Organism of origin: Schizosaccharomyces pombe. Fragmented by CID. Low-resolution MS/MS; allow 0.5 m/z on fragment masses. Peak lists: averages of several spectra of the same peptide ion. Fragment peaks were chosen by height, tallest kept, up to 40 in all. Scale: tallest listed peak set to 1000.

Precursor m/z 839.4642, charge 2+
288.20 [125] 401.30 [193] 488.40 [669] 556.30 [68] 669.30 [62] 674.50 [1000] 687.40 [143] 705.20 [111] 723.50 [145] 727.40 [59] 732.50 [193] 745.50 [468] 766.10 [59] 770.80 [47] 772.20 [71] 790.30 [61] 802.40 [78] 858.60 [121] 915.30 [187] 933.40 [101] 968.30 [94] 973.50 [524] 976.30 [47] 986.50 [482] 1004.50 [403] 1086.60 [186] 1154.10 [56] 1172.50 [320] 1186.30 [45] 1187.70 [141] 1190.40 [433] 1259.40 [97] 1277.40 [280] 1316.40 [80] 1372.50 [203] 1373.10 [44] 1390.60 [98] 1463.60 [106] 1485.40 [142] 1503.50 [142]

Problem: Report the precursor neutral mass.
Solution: 1676.914 Da; that is (m/z − 1.00728) times 2.

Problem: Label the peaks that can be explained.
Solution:
288.20,y_2
401.30,y_3
488.40,y_4
674.50,y_5
687.40,b_6-H2O
705.20,b_6
723.50,y_12-H2O++
727.40,y_6-H2O
732.50,y_12++
745.50,y_6
802.40,b_7-H2O
858.60,y_7
915.30,b_8-H2O
933.40,b_8
973.50,y_8
986.50,b_9-H2O
1004.50,b_9
1086.60,y_9
1172.50,b_10-H2O
1187.70,y_10
1190.40,b_10
1277.40,b_11
1316.40,y_11
1372.50,b_12-H2O
1390.60,b_12
1463.60,y_12

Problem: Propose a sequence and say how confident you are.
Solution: TIFETLDLAWSLLR
Estimated confidence: firm

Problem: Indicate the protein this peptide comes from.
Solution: V-type proton ATPase subunit B (vma2, P31411), residues 450 to 463.

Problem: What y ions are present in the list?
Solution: y2, y3, y4, y5, y6, y7, y8, y9, y10, y11 and y12.